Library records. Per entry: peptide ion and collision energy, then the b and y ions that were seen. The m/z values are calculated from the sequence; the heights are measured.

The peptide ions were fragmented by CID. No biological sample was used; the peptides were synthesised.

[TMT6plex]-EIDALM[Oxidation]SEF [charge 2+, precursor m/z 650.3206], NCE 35
295.13(5.26) (y2)
359.21(10.53) (b1)
382.16(21.06) (y3)
472.30(15.78) (b2)
529.20(21.06) (y4)
587.32(21.06) (b3)
642.28(52.64) (y5)
658.36(21.06) (b4)
771.45(68.41) (b5)
828.34(5.26) (y7)
918.48(100.00) (b6)
1005.51(15.78) (b7)
1134.56(10.53) (b8)

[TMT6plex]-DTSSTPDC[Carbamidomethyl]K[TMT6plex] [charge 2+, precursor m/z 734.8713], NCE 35
345.20(16.00) (b1)
374.70(1.00) (y4²⁺)
376.28(7.00) (y1)
446.24(7.00) (b2)
533.28(7.00) (b3)
536.31(100.00) (y2)
620.31(13.00) (b4)
651.33(2.00) (y3)
748.39(37.99) (y4)
849.43(8.00) (y5)
933.44(75.00) (b7)
936.47(9.00) (y6)
1023.50(9.00) (y7)
1093.47(3.00) (b8)
1124.55(13.00) (y8)

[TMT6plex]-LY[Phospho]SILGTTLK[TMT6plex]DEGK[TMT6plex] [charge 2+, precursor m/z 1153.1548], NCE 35
343.25(8.00) (b1)
376.28(37.01) (y1)
433.30(31.01) (y2)
562.34(100.00) (y3)
586.28(50.98) (b2)
624.88(5.00) (y7²⁺)
673.32(14.00) (b3)
675.41(4.00) (y8²⁺)
677.37(28.00) (y4)
703.92(2.00) (y9²⁺)
760.46(9.00) (y10²⁺)
786.40(56.01) (b4)
814.98(16.00) (b10²⁺)
817.00(16.00) (y11²⁺)
860.52(23.00) (y12²⁺)
872.49(31.01) (b11²⁺)
899.48(62.99) (b5)
937.01(18.99) (b12²⁺)
956.51(28.00) (b6)
965.52(37.99) (b13²⁺)
982.03(4.00) (y13²⁺)
1034.62(71.00) (y5)
1057.55(37.99) (b7)
1147.71(3.00) (y6)
1158.60(6.00) (b8)
1248.76(25.00) (y7)
1271.68(16.00) (b9)
1349.80(30.00) (y8)
1406.83(100.00) (y9)
1519.91(50.98) (y10)
1628.94(21.00) (b10)
1632.99(18.99) (y11)
1720.03(12.00) (y12)
1743.97(77.98) (b11)
1873.01(15.00) (b12)
1930.03(5.00) (b13)
1963.06(11.00) (y13)

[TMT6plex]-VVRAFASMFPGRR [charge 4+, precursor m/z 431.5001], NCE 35
130.09(1.00) (y3³⁺)
175.12(10.00) (y1)
243.15(26.00) (y4²⁺)
292.71(11.00) (b3²⁺)
307.83(2.00) (y8³⁺)
316.68(5.00) (y5²⁺)
328.23(4.00) (b4²⁺)
329.24(11.00) (b1)
331.22(2.00) (y2)
382.21(3.00) (y6²⁺)
388.24(10.00) (y3)
401.76(2.00) (b5²⁺)
425.72(7.00) (y7²⁺)
437.28(3.00) (b6²⁺)
461.24(18.99) (y8²⁺)
465.59(4.00) (y12³⁺)
480.80(48.00) (b7²⁺)
485.29(31.01) (y4)
516.96(16.00) (b12³⁺)
534.77(14.00) (y9²⁺)
546.32(100.00) (b8²⁺)
570.29(22.00) (y10²⁺)
619.85(37.01) (b9²⁺)
632.36(2.00) (y5)
696.89(2.00) (b11²⁺)
697.88(1.00) (y12²⁺)
960.58(2.00) (b7)
1091.62(1.00) (b8)

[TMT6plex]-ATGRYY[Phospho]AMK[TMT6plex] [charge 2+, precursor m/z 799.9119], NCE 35
301.21(8.00) (b1)
308.19(2.00) (b4²⁺)
376.28(52.98) (y1)
402.26(15.00) (b2)
459.28(7.00) (b3)
492.73(2.00) (y5²⁺)
507.32(20.00) (y2)
511.24(4.00) (b6²⁺)
546.76(8.00) (b7²⁺)
570.78(8.00) (y6²⁺)
578.35(16.00) (y3)
599.29(29.00) (y7²⁺)
612.28(24.00) (b8²⁺)
615.38(28.00) (b4)
649.81(75.98) (y8²⁺)
778.44(100.00) (b5)
821.38(14.00) (y4)
984.45(38.99) (y5)
1021.47(14.00) (b6)
1092.51(13.00) (b7)
1140.55(11.00) (y6)
1197.57(14.00) (y7)
1223.55(27.00) (b8)
1298.62(7.00) (y8)

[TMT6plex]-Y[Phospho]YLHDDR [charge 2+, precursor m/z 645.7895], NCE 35
290.15(56.98) (y2)
405.17(7.00) (y3)
443.71(2.00) (b4²⁺)
473.20(10.00) (b1)
501.22(5.00) (b5²⁺)
542.23(8.00) (y4)
558.73(20.00) (b6²⁺)
636.26(66.02) (b2)
655.32(2.00) (y5)
749.35(14.00) (b3)
818.38(5.00) (y6)
886.41(12.00) (b4)
1001.43(100.00) (b5)
1116.46(39.99) (b6)

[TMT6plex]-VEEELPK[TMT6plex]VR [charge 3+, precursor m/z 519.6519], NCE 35
175.12(10.00) (y1)
274.19(1.00) (y2)
329.24(7.00) (b1)
364.75(17.00) (y4²⁺)
421.29(100.00) (y5²⁺)
458.28(16.00) (b2)
485.82(25.00) (y6²⁺)
550.34(18.01) (y7²⁺)
587.32(25.00) (b3)
614.86(20.00) (y8²⁺)
631.45(1.00) (y3)
642.38(39.99) (b7²⁺)
691.92(48.00) (b8²⁺)
716.37(74.02) (b4)
728.50(8.00) (y4)
829.45(12.00) (b5)
841.58(1.00) (y5)
1228.71(1.00) (y8)

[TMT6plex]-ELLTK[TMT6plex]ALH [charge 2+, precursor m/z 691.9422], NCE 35
359.21(8.00) (b1)
472.30(7.00) (b2)
522.35(9.00) (b5²⁺)
557.87(33.01) (b6²⁺)
585.38(7.00) (b3)
614.41(100.00) (b7²⁺)
697.46(2.00) (y4)
798.50(7.00) (y5)
911.59(5.00) (y6)
1024.67(5.00) (y7)
1043.69(2.00) (b5)
1114.72(4.00) (b6)
1227.81(12.00) (b7)

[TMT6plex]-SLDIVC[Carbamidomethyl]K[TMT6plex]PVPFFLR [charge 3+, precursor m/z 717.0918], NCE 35
288.20(1.00) (y2)
317.20(8.00) (b1)
430.29(7.00) (b2)
435.27(2.00) (y3)
545.31(98.00) (b3)
582.34(2.00) (y4)
616.89(18.01) (y8²⁺)
637.88(96.00) (b7²⁺)
658.40(18.01) (b4)
679.39(31.01) (y5)
696.90(22.00) (y9²⁺)
735.94(85.99) (b9²⁺)
746.44(14.00) (y10²⁺)
757.47(16.00) (b5)
778.46(2.00) (y6)
784.47(1.00) (b10²⁺)
802.98(100.00) (y11²⁺)
858.00(32.01) (b11²⁺)
860.49(21.00) (y12²⁺)
875.51(56.01) (y7)
917.50(33.01) (b6)
931.54(45.00) (b12²⁺)
988.08(30.00) (b13²⁺)
1232.77(2.00) (y8)
1274.75(3.00) (b7)
1392.80(3.00) (y9)
1470.88(2.00) (b9)

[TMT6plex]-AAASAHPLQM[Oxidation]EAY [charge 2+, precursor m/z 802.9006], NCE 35
301.21(2.00) (b1)
369.71(3.00) (b6²⁺)
372.24(3.00) (b2)
418.23(1.00) (b7²⁺)
443.28(5.00) (b3)
474.78(5.00) (b8²⁺)
529.20(2.00) (y4)
530.31(5.00) (b4)
538.81(22.00) (b9²⁺)
601.35(20.00) (b5)
612.32(23.00) (b10²⁺)
617.28(1.00) (y11²⁺)
657.25(5.00) (y5)
676.85(56.98) (b11²⁺)
712.36(100.00) (b12²⁺)
738.41(72.02) (b6)
770.34(4.00) (y6)
835.46(2.00) (b7)
867.39(40.99) (y7)
948.55(13.00) (b8)
1004.45(2.00) (y8)
1075.49(2.00) (y9)
1076.60(9.00) (b9)
1162.52(1.00) (y10)
1233.56(1.00) (y11)